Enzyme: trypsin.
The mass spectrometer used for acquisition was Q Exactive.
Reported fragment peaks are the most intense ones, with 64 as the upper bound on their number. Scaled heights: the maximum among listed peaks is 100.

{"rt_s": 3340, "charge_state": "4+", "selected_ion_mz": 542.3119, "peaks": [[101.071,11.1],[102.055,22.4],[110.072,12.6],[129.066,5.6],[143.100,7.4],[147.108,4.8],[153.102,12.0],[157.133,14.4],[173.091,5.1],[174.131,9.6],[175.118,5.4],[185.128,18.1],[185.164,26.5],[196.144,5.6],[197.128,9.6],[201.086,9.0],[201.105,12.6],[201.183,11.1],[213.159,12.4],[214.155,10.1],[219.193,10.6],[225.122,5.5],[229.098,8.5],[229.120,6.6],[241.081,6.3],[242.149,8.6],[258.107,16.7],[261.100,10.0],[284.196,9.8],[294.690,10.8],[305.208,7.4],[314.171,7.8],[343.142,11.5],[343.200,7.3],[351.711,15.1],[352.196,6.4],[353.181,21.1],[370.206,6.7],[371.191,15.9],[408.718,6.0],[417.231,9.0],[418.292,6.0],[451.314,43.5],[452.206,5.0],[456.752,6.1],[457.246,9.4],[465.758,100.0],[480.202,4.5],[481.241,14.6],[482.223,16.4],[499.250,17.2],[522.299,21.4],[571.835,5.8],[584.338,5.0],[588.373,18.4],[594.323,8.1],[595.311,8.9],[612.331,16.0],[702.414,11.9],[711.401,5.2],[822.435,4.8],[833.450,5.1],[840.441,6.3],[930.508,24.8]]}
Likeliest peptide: QIQELVEAIVLPMNHK[+304.2054], 0.99
Mods: an iTRAQ 8-plex tag on K16
Theoretical neutral mass: 2165.2185 Da
Intensity explained: 85%
Cleavages seen: 13 of 15
Ions assigned:
a1 101.071
imm E 102.055
imm H 110.072
internal AI-CO 157.133
internal EA-CO 173.091
internal AI 185.128
internal LV-CO 185.164
internal EA 201.086
internal PM-CO 201.105
internal LV 213.159
a2 214.155
b2-NH3 225.122
internal PM 229.098
b2 242.149
internal QE 258.107
internal AIV 284.196
y2²⁺ 294.690
whole tag 305.208
internal EAI 314.171
internal PMN 343.142
y3-NH3²⁺ 343.200
y3²⁺ 351.711
b3-H2O 352.196
b3-NH3 353.181
b3 370.206
internal IQE 371.191
y4-NH3²⁺ 408.718
y4²⁺ 417.231
y1 451.314
y5-NH3²⁺ 457.246
y5²⁺ 465.758
internal PMNH 480.202
b4-H2O 481.241
b4-NH3 482.223
b4 499.250
y6²⁺ 522.299
y7²⁺ 571.835
a5 584.338
y2 588.373
b5-H2O 594.323
b5-NH3 595.311
b5 612.331
y3 702.414
b6 711.401
b7-H2O 822.435
y4 833.450
b7 840.441
y5 930.508